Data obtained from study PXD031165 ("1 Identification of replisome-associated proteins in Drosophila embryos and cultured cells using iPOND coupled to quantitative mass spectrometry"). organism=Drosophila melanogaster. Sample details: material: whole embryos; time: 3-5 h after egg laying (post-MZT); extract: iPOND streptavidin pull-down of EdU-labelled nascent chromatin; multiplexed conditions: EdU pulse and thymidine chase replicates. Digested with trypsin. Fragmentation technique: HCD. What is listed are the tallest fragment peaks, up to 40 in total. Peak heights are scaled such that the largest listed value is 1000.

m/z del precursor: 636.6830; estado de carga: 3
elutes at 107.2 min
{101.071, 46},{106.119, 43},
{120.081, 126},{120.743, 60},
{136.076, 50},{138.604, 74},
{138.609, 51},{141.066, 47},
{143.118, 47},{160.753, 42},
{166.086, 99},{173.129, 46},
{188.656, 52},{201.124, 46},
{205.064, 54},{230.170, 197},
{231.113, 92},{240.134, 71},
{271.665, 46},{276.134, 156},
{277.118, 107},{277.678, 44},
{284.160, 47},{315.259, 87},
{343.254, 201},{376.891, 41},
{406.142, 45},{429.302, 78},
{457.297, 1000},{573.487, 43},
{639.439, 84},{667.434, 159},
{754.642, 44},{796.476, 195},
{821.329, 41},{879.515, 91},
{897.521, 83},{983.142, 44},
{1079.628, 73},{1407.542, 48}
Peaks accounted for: 101.071 (Imm-Q), 120.081 (Imm-F), 166.086 (y1+), 173.129 (int LS-CO), 201.124 (int LS), 205.064 (int GM[Oxidation]), 230.170 (whole tag), 276.134 (y2-H2O+), 277.118 (y2-NH3+), 315.259 (a1+), 343.254 (b1+), 429.302 (a2+), 457.297 (b2+), 639.439 (a4+), 667.434 (b4+), 796.476 (b5+), 879.515 (b6-H2O+), 897.521 (b6+), 1079.628 (b8-H2O+)
ID: [TMT6plex]-LNPLETLSLLSGM[Oxidation]QF, probability 90%
Mods: a TMT 6/10/11-plex tag on the N-terminus and oxidation on M13 | Formula: C83[13C]4H143N18[15N]O26S | Error: -0.3 ppm | Cleavages seen: 6 of 14 | Organism: Drosophila melanogaster | Measured neutral mass: 1907.027 Da | Termini: one end was not made by the enzyme | Residues whose order the peaks leave open: P3-L4, L7-Q14